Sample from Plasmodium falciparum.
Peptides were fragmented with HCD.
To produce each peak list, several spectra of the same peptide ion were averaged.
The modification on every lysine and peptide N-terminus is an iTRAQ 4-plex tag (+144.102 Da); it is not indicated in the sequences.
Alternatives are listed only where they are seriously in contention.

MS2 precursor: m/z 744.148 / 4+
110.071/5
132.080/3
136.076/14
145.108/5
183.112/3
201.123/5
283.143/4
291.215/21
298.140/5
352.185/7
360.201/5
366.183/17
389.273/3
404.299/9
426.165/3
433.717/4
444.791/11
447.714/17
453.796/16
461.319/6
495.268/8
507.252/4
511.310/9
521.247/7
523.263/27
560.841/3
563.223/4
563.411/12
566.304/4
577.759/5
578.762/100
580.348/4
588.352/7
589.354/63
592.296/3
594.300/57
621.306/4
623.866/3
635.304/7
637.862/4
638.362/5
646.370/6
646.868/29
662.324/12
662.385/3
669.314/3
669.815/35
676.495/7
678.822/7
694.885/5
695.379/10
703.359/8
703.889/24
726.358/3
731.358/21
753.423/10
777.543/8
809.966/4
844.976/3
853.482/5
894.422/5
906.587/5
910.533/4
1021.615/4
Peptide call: SQYAHYFDLSLVNNGVDETLKK, 99%
PTMs: only the fixed ones
Theoretical neutral mass: 2972.5609 Da
Cleavages seen: 18 of 21
Marked peaks:
* 291.215 = y1
* 563.411 = y2
* 676.495 = y3
* 777.543 = y4
* 389.273 = y4++
* 906.587 = y5
* 453.796 = y5++
* 1021.615 = y6
* 511.310 = y6++
* 560.841 = y7++
* 589.354 = y8++
* 646.370 = y9++
* 360.201 = b2
* 523.263 = b3
* 594.300 = b4
* 731.358 = b5
* 366.183 = b5++
* 894.422 = b6
* 447.714 = b6++
* 521.247 = b7++
* 578.762 = b8++
* 635.304 = b9++
* 678.822 = b10++
* 444.791 = y5-H2O++
* 580.348 = y8-H2O++
* 637.862 = y9-NH3++
* 694.885 = y10-NH3++
* 669.815 = b10-H2O++
* 726.358 = b11-H2O++
* 495.268 = a3
* 566.304 = a4
* 703.359 = a5
* 183.112 = internal-LS-H2O
* 201.123 = internal-LS
* 426.165 = internal-YFD
* 563.223 = internal-HYFD
* 110.071 = immonium H
* 136.076 = immonium Y
* 145.108 = intact tag
* 638.362 = y9-NH3++ M+1